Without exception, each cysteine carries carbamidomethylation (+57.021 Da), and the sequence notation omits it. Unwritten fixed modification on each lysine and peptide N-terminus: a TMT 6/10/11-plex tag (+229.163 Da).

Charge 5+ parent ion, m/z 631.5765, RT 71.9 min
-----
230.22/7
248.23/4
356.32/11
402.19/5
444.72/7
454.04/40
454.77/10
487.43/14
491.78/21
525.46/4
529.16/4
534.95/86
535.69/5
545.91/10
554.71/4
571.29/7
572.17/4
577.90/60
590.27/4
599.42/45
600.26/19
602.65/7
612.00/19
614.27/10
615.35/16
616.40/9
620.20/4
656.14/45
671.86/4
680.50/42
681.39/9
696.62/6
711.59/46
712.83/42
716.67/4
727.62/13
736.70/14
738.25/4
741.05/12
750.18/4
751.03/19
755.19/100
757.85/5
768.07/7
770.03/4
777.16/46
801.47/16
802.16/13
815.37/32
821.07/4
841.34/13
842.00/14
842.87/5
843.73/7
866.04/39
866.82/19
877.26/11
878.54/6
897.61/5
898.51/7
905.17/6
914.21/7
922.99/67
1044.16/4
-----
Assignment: HGTVASRPPVQIEELIEKPGGIIVR
ID confidence: 99%
Modifications: only the fixed ones | Elemental formula: C136[13C]8H243N37[15N]2O39 | Calculated mass: 3152.8439 Da | Precursor error: +0.7 ppm | Matched intensity: 53% | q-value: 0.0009 | Order not fixed by the main ion series: H1-T3, V4-Q11, I16-K18, G20-R25
Assignments:
y7^2	356.32
b12^3	491.78
b3	525.46
b13^3 or y8^2	534.95
b14^3	577.90
y14^3 or y9^2	599.42
y6	614.27
b15^3	615.35
y10^2	656.14
b11^2	680.50
y7	711.59
y12^2	777.16
b13^2	801.47
b18^3	815.37
y13^2	841.34
b14^2	866.04
y22^3	877.26
b15^2	922.99

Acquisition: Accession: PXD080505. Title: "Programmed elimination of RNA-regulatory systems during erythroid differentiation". Species listed for the study: Homo sapiens and Mus musculus. Recorded for this sample: material: sorted blood reticulocytes; method: TMT multiplexed, SPS-MS3 with FAIMS; fraction: BPRP fraction 12. enzyme=trypsin. MS/MS fragmentation: CID. The fragment scans are low resolution (about ±0.5 m/z).